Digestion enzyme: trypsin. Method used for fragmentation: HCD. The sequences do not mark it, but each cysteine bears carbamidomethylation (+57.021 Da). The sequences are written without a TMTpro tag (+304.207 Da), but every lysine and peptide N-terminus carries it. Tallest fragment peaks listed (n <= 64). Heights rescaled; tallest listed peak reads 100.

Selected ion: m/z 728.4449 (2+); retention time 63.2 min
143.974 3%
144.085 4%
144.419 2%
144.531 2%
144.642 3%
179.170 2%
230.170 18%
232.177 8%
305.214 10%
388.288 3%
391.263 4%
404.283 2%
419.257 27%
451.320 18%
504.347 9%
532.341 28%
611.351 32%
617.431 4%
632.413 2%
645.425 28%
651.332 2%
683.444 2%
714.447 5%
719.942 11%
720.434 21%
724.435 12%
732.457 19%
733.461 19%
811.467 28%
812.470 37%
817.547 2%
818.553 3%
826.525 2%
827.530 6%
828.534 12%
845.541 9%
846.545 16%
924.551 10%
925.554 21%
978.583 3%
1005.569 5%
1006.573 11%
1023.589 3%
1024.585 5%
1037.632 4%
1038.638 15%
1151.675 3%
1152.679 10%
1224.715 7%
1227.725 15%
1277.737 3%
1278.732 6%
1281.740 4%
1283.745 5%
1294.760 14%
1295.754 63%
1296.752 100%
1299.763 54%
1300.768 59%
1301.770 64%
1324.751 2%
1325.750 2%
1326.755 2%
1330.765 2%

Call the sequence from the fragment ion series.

From precursor m/z 728.4449 and charge 2+, the neutral mass comes to 1454.875 Da.

We read the y series from the C-terminus, starting from water plus a proton (19.018):
y1 451.320: +432.302 = K(+304.21)
y2 611.351: +160.031 = C(+57.02)
y3 724.435: +113.084 = L/I
y4 811.467: +87.032 = S
y5 924.551: +113.084 = L/I
y6 1037.632: +113.081 = L/I
How far from the last y ion to MH+? 418.25 = N with the terminal +304.21

b ions: N-terminus first, starting mass one proton (1.007):
b1 419.257: +418.250 = N with the terminal +304.21
b2 532.341: +113.084 = L/I
b3 645.425: +113.084 = L/I
b4 732.457: +87.032 = S
b5 845.541: +113.084 = L/I
b6 1005.569: +160.028 = C(+57.02)
Step from the final b ion to the whole peptide (MH+ - H2O): 432.30 = K(+304.21)

The spectrum matches NLLSICK, whose calculated mass is 1454.878 Da. Telling L from I takes more than these masses.

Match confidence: firm, 99%
Explained peaks:
- 305.214: whole tag
- 391.263: a1
- 419.257: b1
- 451.320: y1
- 504.347: a2
- 532.341: b2
- 611.351: y2
- 617.431: a3
- 645.425: b3
- 714.447: b4-H2O
- 724.435: y3
- 732.457: b4
- 811.467: y4
- 817.547: a5
- 827.530: b5-H2O
- 845.541: b5
- 924.551: y5
- 1005.569: b6
- 1037.632: y6